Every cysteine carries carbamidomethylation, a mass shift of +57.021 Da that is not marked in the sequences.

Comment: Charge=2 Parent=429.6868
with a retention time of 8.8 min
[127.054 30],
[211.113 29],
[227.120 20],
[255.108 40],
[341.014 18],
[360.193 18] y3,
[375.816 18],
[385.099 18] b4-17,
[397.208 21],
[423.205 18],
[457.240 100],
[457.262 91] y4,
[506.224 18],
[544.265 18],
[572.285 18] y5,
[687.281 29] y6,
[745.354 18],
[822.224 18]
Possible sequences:
1) GNDDPANR - 0.99
Elemental formula: C32H51N13O15
Calculated monoisotopic mass: 857.3628 Da
Explained intensity: 32%
Bonds covered: 4 of 7
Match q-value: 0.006

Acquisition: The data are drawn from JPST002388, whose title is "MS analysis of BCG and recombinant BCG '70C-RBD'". Recorded for this sample: organism: Mycobacterium bovis BCG; medium: Sauton medium; extract: SDS-PAGE gel band, in-gel trypsin digest. enzyme=trypsin. Mass spectrometer: TripleTOF 5600.